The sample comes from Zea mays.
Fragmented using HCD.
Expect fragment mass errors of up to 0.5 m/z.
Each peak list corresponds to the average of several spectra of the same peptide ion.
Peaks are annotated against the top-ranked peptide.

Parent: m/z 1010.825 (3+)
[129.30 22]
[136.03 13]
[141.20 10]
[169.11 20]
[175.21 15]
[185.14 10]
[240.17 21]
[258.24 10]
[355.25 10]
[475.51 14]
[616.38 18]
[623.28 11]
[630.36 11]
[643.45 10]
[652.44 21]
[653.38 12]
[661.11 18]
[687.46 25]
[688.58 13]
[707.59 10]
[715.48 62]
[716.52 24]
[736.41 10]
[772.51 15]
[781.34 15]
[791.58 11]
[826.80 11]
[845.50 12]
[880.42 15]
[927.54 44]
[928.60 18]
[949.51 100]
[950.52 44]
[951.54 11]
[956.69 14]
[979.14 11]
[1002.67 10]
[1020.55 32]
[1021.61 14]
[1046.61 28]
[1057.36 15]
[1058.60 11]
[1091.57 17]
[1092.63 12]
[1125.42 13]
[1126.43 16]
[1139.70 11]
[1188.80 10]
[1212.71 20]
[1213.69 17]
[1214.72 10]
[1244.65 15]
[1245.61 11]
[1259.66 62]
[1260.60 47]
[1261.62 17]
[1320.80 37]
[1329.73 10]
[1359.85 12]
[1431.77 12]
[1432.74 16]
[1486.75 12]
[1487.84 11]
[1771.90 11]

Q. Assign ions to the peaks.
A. 175.21 -> y_1, 652.44 -> y_5, 781.34 -> y_6, 949.51 -> y_8, 475.51 -> y_8++, 1020.55 -> y_9, 1091.57 -> y_10, 1259.66 -> y_12, 630.36 -> y_12++, 1431.77 -> y_14, 258.24 -> b_2, 616.38 -> b_5, 715.48 -> b_6, 927.54 -> b_8, 1244.65 -> b_11, 1486.75 -> b_13, 1771.90 -> b_16, 707.59 -> y_14-H2O++, 240.17 -> b_2-H2O, 791.58 -> b_14-H2O++, 687.46 -> a_6, 1329.73 -> a_12, 136.03 -> imm(Y), 928.60 -> b_8 isotope, 950.52 -> y_8 isotope, 1021.61 -> y_9 isotope, 1092.63 -> y_10 isotope, 1245.61 -> b_11 isotope, 1260.60 -> y_12 isotope, 1487.84 -> b_13 isotope

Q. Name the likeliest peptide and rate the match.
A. RTATWVPDPYGIEIGDPAAAPAEGYEQR (0.99)

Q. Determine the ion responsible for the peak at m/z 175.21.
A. The peak at m/z 175.21 belongs to y_1, i.e. the last residue (R), charge 1+.

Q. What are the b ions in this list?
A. b2, b5, b6, b8, b11, b13 and b16.

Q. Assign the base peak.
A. The ion y_8 accounts for m/z 949.51: the last 8 residues (PAEGYEQR), charge 1+.

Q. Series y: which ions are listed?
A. y1, y5, y6, y8, y9, y10, y12 and y14.